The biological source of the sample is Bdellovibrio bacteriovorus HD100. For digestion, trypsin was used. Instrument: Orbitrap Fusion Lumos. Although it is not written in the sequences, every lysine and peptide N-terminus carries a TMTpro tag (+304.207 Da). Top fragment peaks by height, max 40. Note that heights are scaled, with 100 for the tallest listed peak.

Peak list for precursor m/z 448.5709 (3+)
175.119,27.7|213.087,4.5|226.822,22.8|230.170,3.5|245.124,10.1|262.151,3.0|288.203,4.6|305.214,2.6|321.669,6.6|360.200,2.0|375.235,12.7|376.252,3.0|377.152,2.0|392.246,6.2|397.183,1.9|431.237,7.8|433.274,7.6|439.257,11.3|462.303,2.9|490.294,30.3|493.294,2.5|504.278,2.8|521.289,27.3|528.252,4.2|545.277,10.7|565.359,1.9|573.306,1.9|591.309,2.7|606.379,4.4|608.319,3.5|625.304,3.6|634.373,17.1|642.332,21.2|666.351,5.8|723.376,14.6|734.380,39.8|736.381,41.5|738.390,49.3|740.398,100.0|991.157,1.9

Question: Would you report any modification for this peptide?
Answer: The answer is no.

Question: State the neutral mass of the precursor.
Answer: 1342.691 Da = 3 × (m/z − 1.00728).

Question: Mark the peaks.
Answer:
175.12: y1
360.20: y3
431.24: y4
545.28: y5
642.33: y6
321.67: y6 2+
376.25: b1
433.27: b2
490.29: b3
528.25: y5-NH3
625.30: y6-NH3
462.30: a3
397.18: int PNAN
305.21: tag ion

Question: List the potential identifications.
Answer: AGGPDPNANAR, 0.99

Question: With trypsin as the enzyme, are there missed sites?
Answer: Count: 0.

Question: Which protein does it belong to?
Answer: Probable transcriptional regulatory protein Bd1964 (Bd1964, P62033), residues 34 to 44.

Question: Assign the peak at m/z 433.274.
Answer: The signal at m/z 433.274 corresponds to b2, namely the first 2 residues (AG), charge 1+.

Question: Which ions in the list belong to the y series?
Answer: y1, y3, y4, y5 and y6.